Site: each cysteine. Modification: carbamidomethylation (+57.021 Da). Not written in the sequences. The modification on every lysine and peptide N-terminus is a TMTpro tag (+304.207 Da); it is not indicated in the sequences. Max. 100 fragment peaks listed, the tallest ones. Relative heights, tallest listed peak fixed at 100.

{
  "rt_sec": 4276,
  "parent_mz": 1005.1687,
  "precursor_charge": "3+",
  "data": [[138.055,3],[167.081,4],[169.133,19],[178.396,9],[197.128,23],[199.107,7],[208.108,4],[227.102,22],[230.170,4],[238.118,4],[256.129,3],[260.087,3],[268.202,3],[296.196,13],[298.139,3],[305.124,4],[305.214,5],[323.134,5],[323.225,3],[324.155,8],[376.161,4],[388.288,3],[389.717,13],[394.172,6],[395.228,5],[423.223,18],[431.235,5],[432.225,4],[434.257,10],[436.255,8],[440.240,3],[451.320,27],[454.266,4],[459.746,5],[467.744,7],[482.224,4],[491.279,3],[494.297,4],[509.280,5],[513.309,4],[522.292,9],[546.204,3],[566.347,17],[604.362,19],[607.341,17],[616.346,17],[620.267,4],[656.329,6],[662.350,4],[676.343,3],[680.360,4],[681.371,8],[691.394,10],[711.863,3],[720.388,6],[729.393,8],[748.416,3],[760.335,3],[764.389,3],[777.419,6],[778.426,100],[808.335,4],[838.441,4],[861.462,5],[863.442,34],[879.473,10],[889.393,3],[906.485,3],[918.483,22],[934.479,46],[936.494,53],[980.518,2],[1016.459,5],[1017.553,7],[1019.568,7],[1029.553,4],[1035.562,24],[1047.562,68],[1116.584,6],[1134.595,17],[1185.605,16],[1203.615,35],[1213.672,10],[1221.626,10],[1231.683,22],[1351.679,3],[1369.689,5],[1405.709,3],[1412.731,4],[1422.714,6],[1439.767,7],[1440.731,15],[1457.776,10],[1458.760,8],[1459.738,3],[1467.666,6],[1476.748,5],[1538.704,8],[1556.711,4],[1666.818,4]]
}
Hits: {"EGLSGDALSSPS(ph)APEPVVGTPDDK": "toss-up", "EGLSGDALSS(ph)PSAPEPVVGTPDDK": "long shot", "EGLSGDALSSPSAPEPVVGT(ph)PDDK": "long shot"}
Same sequence; the site is what is uncertain.
Protein match: SEC14-like protein 1 (SEC14L1, Q92503)
Location: 215-238
Species: Homo sapiens
Peak identities for the first candidate:
- 169.13: internal PV-28
- 197.13: internal PV
- 199.11: internal TP
- 227.10: internal PE
- 238.12: internal GTP-18
- 256.13: internal GTP
- 260.09: internal SGD
- 296.20: internal PVV
- 298.14: internal APE
- 305.21: cleaved tag
- 324.16: internal PEP
- 389.72: y4^2
- 423.22: internal PEPV
- 431.24: y5-18^2
- 434.26: b1
- 440.24: y5^2
- 451.32: y1
- 454.27: internal PVVGT
- 459.75: y6-18^2
- 491.28: b2
- 509.28: y7-18^2
- 522.29: internal PEPVV
- 566.35: y2
- 604.36: b3
- 607.34: y9-18^2
- 616.35: y9^2
- 681.37: y3
- 691.39: b4
- 720.39: y11-18^2
- 729.39: y11^2
- 748.42: b5
- 778.43: y4
- 861.46: y5-18
- 863.44: b6
- 879.47: y5
- 906.49: a7
- 918.48: y6-18
- 934.48: b7
- 936.49: y6
- 1017.55: y7-18
- 1019.57: a8
- 1029.55: b8-18
- 1035.56: y7
- 1047.56: b8
- 1116.58: b9-18
- 1134.60: b9
- 1203.62: b10-18
- 1213.67: y9-18
- 1221.63: b10
- 1231.68: y9
- 1439.77: y11-18
- 1457.78: y11
- 1467.67: b12-18
- 1538.70: b13-18
- 1556.71: b13

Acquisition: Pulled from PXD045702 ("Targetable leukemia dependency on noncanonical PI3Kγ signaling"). Sampled organism(s): Homo sapiens. Protease used: trypsin. Acquisition details: instrument Orbitrap Fusion Lumos, fragmentation HCD.